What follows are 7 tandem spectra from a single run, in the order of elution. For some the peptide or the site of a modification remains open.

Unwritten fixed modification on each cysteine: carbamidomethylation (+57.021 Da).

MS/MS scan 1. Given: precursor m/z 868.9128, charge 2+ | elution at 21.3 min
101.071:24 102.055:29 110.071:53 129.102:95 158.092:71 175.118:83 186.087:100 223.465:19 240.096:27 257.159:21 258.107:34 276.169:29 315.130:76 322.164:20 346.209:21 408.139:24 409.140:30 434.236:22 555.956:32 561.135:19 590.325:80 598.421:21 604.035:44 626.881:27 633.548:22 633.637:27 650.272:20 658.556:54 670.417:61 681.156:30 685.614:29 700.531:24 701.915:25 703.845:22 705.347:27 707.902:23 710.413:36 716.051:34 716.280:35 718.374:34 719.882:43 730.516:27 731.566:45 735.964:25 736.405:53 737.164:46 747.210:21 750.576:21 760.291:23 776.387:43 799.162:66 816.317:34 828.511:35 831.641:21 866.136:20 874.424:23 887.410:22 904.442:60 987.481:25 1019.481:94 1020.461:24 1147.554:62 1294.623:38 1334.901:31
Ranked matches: {"NAEQFKDQADK[+27.9949]ASTR": "more likely than not", "NAEQFKDQADKAS[+27.9949]TR": "less likely"}
The site of the modification is ambiguous.
Organism: Mus musculus
Precursor neutral mass: 1735.811 Da
Marked peaks for the first candidate: 175.118 y1; 276.169 y2; 434.236 y4; 590.325 y5; 705.347 y6; 776.387 y7; 904.442 y8; 1019.481 y9; 1147.554 y10; 1294.623 y11; 186.087 b2; 315.130 b3; 887.410 y8-17; 158.092 a2; 101.071 imm. Q; 102.055 imm. E

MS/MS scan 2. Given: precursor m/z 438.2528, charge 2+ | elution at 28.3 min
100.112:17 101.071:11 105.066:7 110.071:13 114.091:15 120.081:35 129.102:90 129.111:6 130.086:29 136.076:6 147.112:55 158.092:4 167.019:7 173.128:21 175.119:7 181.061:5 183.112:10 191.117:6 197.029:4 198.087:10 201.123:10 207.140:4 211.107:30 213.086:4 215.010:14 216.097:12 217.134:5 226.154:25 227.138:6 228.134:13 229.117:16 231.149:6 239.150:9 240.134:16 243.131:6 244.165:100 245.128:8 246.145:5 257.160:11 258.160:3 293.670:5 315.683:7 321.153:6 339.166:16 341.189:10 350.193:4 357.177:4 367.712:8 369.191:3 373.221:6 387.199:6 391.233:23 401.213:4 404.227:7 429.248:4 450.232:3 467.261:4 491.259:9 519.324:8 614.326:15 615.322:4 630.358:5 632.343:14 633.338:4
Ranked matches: {"[+27.9949]-LSQKFPK": "highly likely"}
Organism: Bos taurus
Precursor neutral mass: 874.491 Da
Stretches of unproven order: none
Marked peaks: 147.112 y1; 244.165 y2; 391.233 y3; 519.324 y4; 367.712 y6^2+; 229.117 b2; 357.177 b3; 632.343 b5; 129.102 y1-18; 130.086 y1-17; 226.154 y2-18; 227.138 y2-17; 373.221 y3-18; 630.358 y5-17; 315.683 y5-17^2+; 211.107 b2-18; 339.166 b3-18; 467.261 b4-18; 614.326 b5-18; 114.091 a1; 201.123 a2; 429.248 precursor-18^2+; 198.087 int(SQ-18); 216.097 int(SQ); 217.134 int(FP-28); 245.128 int(FP); 257.160 int(QK); 404.227 int(QKF); 491.259 int(SQKF); 101.071 imm. Q; 120.081 imm. F

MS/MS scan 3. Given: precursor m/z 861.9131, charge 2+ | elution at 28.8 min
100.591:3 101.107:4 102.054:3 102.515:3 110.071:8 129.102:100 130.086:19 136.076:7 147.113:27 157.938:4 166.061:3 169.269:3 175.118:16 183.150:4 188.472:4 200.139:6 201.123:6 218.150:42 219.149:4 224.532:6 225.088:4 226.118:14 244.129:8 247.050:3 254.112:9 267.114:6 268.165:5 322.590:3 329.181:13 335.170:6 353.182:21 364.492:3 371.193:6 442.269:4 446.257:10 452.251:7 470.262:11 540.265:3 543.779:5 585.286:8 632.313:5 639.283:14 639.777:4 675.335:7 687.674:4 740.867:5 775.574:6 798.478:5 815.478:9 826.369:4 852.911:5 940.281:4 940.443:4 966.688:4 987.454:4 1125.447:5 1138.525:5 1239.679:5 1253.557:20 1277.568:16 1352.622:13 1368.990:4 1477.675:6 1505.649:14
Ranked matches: {"[+27.9949]-VDKVDEERYDVEAK": "highly likely"}
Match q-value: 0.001
Organism: Mus musculus
Precursor neutral mass: 1721.812 Da
Stretches of unproven order: V1-D2, E6-D10, V11-E12
Marked peaks: 147.113 y1; 218.150 y2; 446.257 y4; 1138.525 y9; 1253.557 y10; 1352.622 y11; 740.867 y12^2+; 371.193 b3; 470.262 b4; 585.286 b5; 1277.568 b10; 639.283 b10^2+; 1505.649 b12; 129.102 y1-18; 130.086 y1-17; 200.139 y2-18; 201.123 y2-17; 329.181 y3-18; 225.088 b2-18; 353.182 b3-18; 452.251 b4-18; 1477.675 a12; 852.911 precursor-18^2+; 244.129 int(DK); 101.107 imm. K; 102.054 imm. E; 136.076 imm. Y

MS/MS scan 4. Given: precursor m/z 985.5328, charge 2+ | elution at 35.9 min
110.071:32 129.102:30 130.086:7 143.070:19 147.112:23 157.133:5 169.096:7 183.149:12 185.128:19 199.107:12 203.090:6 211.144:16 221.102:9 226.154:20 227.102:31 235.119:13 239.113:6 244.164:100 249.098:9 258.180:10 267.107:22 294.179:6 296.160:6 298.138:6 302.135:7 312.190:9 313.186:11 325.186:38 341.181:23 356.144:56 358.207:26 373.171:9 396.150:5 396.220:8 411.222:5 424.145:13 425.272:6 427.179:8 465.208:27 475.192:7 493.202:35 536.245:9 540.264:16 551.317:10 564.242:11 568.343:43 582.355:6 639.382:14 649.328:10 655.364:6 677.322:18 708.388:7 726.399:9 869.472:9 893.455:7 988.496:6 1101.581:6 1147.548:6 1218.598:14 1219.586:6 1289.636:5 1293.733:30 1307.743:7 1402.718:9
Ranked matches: not identified
Precursor neutral mass: 1969.051 Da

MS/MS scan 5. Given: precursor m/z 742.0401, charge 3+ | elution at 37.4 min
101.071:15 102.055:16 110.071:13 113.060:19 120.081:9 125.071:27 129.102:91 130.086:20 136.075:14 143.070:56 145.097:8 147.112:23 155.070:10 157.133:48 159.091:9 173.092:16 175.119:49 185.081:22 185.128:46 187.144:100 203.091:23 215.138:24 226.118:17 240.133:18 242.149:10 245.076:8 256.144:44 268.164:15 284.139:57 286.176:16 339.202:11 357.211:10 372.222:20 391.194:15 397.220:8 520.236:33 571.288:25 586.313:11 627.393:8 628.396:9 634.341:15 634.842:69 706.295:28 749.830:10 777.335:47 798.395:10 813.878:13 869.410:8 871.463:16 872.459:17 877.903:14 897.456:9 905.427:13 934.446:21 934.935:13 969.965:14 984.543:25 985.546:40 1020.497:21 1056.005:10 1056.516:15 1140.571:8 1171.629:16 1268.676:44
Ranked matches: {"LATALQKLEEAEKAADESER and a sodium ion in place of a proton (+21.982 Da), position not fixed by the fragments": "highly likely"}
Precursor neutral mass: 2223.098 Da
Marked peaks: 175.119 y1; 391.194 y3; 520.236 y4; 706.295 y6; 777.335 y7; 905.427 y8; 749.830 y13^2+; 813.878 y14^2+; 877.903 y15^2+; 934.446 y16^2+; 969.965 y17^2+; 1020.497 y18^2+; 1056.005 y19^2+; 185.128 b2; 286.176 b3; 357.211 b4; 869.410 y15-17^2+; 268.164 b3-18; 339.202 b4-18; 157.133 a2; 101.071 imm. Q; 102.055 imm. E

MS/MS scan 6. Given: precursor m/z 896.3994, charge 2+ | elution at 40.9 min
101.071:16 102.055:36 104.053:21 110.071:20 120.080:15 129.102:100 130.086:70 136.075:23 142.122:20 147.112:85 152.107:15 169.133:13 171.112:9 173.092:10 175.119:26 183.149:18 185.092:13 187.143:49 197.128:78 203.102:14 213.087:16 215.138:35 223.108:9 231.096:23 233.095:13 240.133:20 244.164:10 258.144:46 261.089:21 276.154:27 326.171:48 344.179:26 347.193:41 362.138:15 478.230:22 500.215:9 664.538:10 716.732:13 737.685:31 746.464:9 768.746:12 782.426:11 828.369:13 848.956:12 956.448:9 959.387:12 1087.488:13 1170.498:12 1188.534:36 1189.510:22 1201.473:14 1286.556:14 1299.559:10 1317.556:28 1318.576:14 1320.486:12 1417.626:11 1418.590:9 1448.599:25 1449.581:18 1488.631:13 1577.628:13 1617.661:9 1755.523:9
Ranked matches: no confident match
Precursor neutral mass: 1790.784 Da

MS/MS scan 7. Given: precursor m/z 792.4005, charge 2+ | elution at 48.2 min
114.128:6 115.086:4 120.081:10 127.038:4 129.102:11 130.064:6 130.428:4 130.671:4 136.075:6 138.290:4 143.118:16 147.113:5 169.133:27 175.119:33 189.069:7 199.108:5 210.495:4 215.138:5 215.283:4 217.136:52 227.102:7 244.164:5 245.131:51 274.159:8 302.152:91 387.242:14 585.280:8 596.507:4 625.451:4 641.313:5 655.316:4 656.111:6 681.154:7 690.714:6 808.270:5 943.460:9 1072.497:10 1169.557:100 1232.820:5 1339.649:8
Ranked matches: {"IMGIPED[-18.0106]EQMGLLR": "less likely", "IMGIPEDE[-18.0106]QMGLLR": "less likely"}
The site of the modification is ambiguous.
Precursor neutral mass: 1582.786 Da
Marked peaks for the first candidate: 175.119 y1; 943.460 y8; 1072.497 y9; 1169.557 y10; 585.280 y10^2+; 1339.649 y12; 245.131 b2; 302.152 b3; 217.136 a2; 274.159 a3; 189.069 int(MG); 199.108 int(PE-28); 227.102 int(PE)

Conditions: Sample from Mus musculus. Neonatal mouse cardiomyocyte lysates were immunoprecipitated with an anti-NLRC5 antibody or control IgG to identify NLRC5-interacting proteins. Runs appear to come from two cell conditions, likely a negative control and NLRC5 overexpression. Cleavage enzyme: trypsin. Data were collected with HCD fragmentation on Q Exactive HF.